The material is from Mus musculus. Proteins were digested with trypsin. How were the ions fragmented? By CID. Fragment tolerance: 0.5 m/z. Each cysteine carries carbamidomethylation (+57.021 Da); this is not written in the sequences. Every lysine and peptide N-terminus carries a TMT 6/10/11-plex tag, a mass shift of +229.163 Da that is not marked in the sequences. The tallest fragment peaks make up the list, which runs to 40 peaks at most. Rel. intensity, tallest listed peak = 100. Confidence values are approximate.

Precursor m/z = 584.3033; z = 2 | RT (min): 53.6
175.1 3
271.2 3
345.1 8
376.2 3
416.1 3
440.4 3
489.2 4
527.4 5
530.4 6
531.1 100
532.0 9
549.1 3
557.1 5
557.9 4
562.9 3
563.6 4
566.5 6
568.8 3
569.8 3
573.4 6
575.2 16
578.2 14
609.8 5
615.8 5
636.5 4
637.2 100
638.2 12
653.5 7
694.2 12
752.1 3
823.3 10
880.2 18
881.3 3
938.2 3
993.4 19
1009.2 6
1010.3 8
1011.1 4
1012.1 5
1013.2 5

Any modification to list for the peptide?
No, none.

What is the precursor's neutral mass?
1166.592 Da, found by subtracting 1.00728 from the m/z and multiplying the difference by 2.

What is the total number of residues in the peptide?
7 amino acid residues.

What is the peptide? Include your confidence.
DADYWLR
Confidence: 0.99

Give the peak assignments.
mz,ion
531.1,b3
637.2,y4
993.4,b6
880.2,b5
575.2,precursor-18^2+
694.2,b4
638.2,y4 13C
823.3,y6
532.0,b3 13C
345.1,b1
175.1,y1
881.3,b5 13C
416.1,b2

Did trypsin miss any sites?
Missed cleavages: none.

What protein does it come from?
Phosphatidylinositol 4-kinase type 2-alpha (Pi4k2a, Q2TBE6), residues 269 to 275.